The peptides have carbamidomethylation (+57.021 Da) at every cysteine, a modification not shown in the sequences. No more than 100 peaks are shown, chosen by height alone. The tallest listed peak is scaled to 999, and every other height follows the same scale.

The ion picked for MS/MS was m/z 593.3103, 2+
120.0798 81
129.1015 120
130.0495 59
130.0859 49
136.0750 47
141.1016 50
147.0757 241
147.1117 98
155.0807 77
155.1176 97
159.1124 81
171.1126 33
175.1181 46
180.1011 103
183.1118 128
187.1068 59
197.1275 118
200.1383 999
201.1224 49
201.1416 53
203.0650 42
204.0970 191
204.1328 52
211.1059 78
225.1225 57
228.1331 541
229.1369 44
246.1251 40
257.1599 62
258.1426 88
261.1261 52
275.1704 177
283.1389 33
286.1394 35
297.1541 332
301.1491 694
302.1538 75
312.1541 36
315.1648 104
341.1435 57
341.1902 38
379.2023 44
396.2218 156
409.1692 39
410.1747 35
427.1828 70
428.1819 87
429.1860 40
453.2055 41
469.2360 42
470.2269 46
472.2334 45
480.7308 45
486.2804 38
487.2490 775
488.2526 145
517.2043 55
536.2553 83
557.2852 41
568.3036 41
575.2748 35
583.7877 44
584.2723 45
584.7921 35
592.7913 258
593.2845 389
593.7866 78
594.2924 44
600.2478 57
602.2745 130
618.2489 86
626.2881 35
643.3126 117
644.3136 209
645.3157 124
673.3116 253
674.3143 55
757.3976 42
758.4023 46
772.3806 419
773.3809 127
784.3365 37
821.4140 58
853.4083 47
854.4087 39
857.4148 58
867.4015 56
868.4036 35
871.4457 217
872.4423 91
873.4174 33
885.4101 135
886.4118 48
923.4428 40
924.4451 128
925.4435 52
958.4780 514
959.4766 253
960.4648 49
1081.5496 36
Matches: {"NLSVVADPDQK": "confident"}
Chemical formula: C50H84N14O19; Theoretical neutral mass: 1184.6037 Da; Bonds covered: 8 of 10; Neutral mass: 1184.606 Da
Labelled peaks:
y1-H2O+	129.1015
y1-NH3+	130.0859
y1+	147.1117
int(SV-CO)	159.1124
int(VA)	171.1126
int(LS-H2O)	183.1118
int(SV)	187.1068
a2+	200.1383
int(LS)	201.1224
a2+ 13C	201.1416
b2-NH3+	211.1059
b2+	228.1331
b2+ 13C	229.1369
y2-H2O+	257.1599
y2-NH3+	258.1426
y2+	275.1704
int(VAD)	286.1394
b3-H2O+	297.1541
b3+	315.1648
int(PDQ)	341.1435
b4-H2O+	396.2218
y4-H2O+	469.2360
y4-NH3+	470.2269
y4+	487.2490
y4+ 13C	488.2526
y5+	602.2745
y6+	673.3116
y6+ 13C	674.3143
y7+	772.3806
y7+ 13C	773.3809
y8+	871.4457
y8+ 13C	872.4423
y9+	958.4780
y9+ 13C	959.4766

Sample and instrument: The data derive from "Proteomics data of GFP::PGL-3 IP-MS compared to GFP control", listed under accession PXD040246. Species: Caenorhabditis elegans. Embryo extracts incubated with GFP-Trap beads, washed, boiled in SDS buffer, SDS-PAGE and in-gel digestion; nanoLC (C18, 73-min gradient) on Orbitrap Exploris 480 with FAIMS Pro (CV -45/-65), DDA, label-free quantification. Recorded for this sample: material: embryos; treatment: heat stress (26 °C); extract: GFP-Trap immunoprecipitation. Protease used: trypsin. Spectra were recorded on Orbitrap Exploris 480 using HCD fragmentation.